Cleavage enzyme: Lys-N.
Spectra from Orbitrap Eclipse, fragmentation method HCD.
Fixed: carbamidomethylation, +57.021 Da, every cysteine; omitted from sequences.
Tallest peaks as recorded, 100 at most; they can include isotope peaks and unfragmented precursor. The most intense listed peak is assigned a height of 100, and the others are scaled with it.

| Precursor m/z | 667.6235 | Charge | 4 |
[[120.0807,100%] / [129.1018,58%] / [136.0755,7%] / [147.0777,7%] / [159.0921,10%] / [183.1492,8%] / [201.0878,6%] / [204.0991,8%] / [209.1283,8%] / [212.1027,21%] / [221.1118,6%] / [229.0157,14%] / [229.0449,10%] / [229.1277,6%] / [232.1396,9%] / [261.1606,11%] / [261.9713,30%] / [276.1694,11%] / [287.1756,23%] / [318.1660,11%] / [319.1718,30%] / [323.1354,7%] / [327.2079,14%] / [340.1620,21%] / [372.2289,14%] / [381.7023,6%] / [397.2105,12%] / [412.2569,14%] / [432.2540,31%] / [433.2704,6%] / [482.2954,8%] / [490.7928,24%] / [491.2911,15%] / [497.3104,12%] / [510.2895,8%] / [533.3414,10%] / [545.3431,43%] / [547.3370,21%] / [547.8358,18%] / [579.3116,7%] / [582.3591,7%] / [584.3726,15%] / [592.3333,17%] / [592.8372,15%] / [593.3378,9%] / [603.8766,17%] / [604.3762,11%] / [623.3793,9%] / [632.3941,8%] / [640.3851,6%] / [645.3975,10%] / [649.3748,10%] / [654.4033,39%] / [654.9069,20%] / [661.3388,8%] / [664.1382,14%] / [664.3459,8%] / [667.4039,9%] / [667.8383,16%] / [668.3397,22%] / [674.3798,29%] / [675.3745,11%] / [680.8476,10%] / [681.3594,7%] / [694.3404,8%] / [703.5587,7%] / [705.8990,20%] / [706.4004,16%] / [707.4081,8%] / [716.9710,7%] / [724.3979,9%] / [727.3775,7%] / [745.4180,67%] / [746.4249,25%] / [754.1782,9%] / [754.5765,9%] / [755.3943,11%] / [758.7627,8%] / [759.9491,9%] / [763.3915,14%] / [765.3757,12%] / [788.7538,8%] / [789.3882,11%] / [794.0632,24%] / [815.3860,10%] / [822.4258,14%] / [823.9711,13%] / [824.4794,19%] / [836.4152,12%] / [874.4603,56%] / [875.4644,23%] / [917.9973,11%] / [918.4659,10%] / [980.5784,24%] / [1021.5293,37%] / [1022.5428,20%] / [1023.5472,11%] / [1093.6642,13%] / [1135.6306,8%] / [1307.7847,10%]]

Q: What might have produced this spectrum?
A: KEKVVPLADIITPNQFEAELLSGR [secure, 99%]

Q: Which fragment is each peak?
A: y2 = 232.1396 | y3 = 319.1718 | y4 = 432.2540 | y5 = 545.3431 | y6 = 674.3798 | y7 = 745.4180 | y8 = 874.4603 | y9 = 1021.5293 | y12++ = 680.8476 | b5 = 584.3726 | b8++ = 433.2704 | b9 = 980.5784 | b9++ = 490.7928 | b10 = 1093.6642 | b10++ = 547.3370 | b11++ = 603.8766 | b12 = 1307.7847 | b12++ = 654.4033 | b14++ = 759.9491 | b15++ = 823.9711 | b12-H2O++ = 645.3975 | int EA = 201.0878 | int PN = 212.1027 | int PNQ = 340.1620 | int PLAD = 397.2105 | int PLADI = 510.2895 | int PLADII = 623.3793 | imm. F = 120.0807 | b9++ M+1 = 491.2911 | b10++ M+1 = 547.8358 | b11++ M+1 = 604.3762 | b12++ M+1 = 654.9069 | y7 M+1 = 746.4249 | b15++ M+1 = 824.4794 | y8 M+1 = 875.4644

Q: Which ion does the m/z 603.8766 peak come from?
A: The identity of the m/z 603.8766 peak is b11++: the first 11 residues (KEKVVPLADII), charge 2+.

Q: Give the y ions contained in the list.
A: y2, y3, y4, y5, y6, y7, y8, y9 and y12.